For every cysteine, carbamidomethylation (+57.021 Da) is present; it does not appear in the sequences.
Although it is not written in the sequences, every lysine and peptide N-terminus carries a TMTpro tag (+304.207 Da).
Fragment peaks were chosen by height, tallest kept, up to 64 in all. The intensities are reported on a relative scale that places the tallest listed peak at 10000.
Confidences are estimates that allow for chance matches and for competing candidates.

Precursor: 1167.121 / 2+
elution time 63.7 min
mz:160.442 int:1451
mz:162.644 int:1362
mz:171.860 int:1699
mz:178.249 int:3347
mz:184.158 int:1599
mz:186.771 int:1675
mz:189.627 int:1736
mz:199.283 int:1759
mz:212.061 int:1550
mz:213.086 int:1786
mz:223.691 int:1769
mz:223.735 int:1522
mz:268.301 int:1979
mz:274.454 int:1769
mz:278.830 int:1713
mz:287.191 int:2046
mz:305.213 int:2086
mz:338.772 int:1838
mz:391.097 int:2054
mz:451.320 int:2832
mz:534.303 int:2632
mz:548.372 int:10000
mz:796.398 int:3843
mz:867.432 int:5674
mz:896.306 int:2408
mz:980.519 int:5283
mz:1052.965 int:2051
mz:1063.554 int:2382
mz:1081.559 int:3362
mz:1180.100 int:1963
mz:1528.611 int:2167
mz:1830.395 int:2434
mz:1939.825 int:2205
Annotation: 213.086 internal PD, 305.213 whole tag, 451.320 y1, 534.303 a2, 548.372 y2, 796.398 b4, 867.432 b5, 980.519 b6, 1063.554 b7-H2O, 1081.559 b7
Matches:
1. PCFSALTPDETYVPK (prob. 90%)
Bond coverage: 6 of 14 | From protein: Albumin (ALB, P02769) | Position in protein: 509-523 | Species: Bos taurus | Precursor neutral mass: 2332.227 Da | Residues the ladder does not order: P1-S4, P8-V13

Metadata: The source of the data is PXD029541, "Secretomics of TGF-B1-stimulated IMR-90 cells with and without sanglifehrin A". Source species: Homo sapiens. The sample: strain: IMR-90; material: lung fibroblast culture supernatant (secretome); method: TMT multiplexed, Orbitrap Fusion Lumos; extract: tryptic peptides. The protease used was trypsin.